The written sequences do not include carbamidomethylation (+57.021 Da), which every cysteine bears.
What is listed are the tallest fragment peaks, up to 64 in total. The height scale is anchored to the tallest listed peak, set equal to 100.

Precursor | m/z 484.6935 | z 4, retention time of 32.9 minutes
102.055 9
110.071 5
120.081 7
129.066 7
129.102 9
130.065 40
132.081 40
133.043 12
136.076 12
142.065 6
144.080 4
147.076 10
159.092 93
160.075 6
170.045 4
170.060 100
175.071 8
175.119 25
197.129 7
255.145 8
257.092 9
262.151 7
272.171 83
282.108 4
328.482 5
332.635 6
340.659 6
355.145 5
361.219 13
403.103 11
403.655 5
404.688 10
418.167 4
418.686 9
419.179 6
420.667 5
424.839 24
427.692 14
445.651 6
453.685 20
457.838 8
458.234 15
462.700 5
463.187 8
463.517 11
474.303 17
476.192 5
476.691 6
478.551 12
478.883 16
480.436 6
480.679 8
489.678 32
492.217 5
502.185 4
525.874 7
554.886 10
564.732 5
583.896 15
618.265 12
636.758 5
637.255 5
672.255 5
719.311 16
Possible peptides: {"WSSSTDCELITCGEPR and a calcium ion in place of two protons (+37.947 Da), position not fixed by the fragments": 0.40, "something unlisted": 0.60}
Measured neutral mass: 1934.745 Da
Ion assignments:
175.119  y1+
272.171  y2+
458.234  y4+
618.265  y5+
719.311  y6+
636.758  y10++
255.145  y2-NH3+
480.436  parent-NH3++++
102.055  immonium E
133.043  immonium C(cam)
159.092  immonium W
637.255  y10++ iso1

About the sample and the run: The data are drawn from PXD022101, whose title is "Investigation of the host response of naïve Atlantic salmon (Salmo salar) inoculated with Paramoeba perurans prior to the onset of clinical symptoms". organism=Salmo salar. The digestion used trypsin. MS2 spectra: HCD, acquired on Q Exactive.